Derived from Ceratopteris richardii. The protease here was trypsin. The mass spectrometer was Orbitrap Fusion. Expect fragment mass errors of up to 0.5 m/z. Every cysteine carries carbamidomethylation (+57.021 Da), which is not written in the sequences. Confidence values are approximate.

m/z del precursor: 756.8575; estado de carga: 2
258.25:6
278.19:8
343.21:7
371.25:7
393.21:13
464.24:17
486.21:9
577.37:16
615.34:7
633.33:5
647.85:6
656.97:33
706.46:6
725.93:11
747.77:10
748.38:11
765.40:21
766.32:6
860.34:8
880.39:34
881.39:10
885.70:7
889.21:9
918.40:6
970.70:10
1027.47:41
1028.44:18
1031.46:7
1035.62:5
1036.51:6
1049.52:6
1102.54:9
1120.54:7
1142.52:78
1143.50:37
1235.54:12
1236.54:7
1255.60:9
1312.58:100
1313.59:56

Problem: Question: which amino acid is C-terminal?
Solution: Lysine (K).

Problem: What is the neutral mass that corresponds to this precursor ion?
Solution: Result 1511.700 Da; calc: (m/z − 1.00728) × 2.

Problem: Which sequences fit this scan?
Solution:
#1 TVGLDFDGMLADMK, probability 0.99

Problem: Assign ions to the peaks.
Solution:
* 278.19 = y2
* 393.21 = y3
* 464.24 = y4
* 577.37 = y5
* 765.40 = y7
* 880.39 = y8
* 1027.47 = y9
* 1142.52 = y10
* 1255.60 = y11
* 1312.58 = y12
* 656.97 = y12²⁺
* 706.46 = y13²⁺
* 258.25 = b3
* 371.25 = b4
* 486.21 = b5
* 633.33 = b6
* 1049.52 = b10
* 1120.54 = b11
* 1235.54 = b12
* 647.85 = y12-H2O²⁺
* 615.34 = b6-H2O
* 918.40 = b9-H2O
* 1031.46 = b10-H2O
* 1102.54 = b11-H2O
* 343.21 = a4
* 747.77 = precursor-H2O²⁺
* 766.32 = y7 iso1
* 881.39 = y8 iso1
* 1028.44 = y9 iso1
* 1143.50 = y10 iso1
* 1236.54 = b12 iso1
* 1313.59 = y12 iso1

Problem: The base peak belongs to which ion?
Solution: m/z 1312.58 is due to y12, that is, the last 12 residues (GLDFDGMLADMK), charge 1+.

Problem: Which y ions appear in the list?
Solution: y2, y3, y4, y5, y7, y8, y9, y10, y11, y12 and y13.

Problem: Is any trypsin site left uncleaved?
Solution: No.

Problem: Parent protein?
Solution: Aspartate aminotransferase (KP509_20G012700, A0A8T2SEZ2), residues 212 to 225.